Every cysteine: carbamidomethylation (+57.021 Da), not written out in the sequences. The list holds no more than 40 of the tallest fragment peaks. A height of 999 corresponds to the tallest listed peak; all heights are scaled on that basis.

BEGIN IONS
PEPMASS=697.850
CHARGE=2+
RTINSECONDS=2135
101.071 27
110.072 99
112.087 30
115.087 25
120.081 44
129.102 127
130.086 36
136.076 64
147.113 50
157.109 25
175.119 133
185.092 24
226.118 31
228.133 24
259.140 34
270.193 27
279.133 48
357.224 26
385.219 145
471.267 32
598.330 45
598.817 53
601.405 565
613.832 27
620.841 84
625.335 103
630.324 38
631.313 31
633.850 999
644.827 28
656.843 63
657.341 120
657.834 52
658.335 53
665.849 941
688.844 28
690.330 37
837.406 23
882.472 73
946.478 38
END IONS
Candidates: {"RLDLM[Oxidation]M[Oxidation]NVNTR": "high, 90%"}
Mods: oxidation on M5 and oxidation on M6; Molecular formula: C55H99N19O19S2; Calculated monoisotopic mass: 1393.6806 Da; Bond coverage: 3 of 10; Taxon: Homo sapiens; Residues whose order the peaks leave open: R1-L2, L4-T10
Peak identities: y(1) = 175.12 | b(2) = 270.19 | b(3) = 385.22 | y(1)-H2O = 157.11 | y(2)-NH3 = 259.14 | y(4)-H2O = 471.27 | y(8)-CH4SO = 946.48 | a(3) = 357.22 | precursor-CH4SO++ = 665.85 | precursor-H2O++ = 688.84 | R-NH3 immonium = 112.09

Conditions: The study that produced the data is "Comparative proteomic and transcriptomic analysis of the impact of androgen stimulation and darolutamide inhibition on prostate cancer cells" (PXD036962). This sample is of Homo sapiens origin. Recorded for this sample: strain: VCaP; material: prostate cancer cell line. Enzyme: trypsin. Spectra were acquired by HCD fragmentation; the instrument was Q Exactive Plus.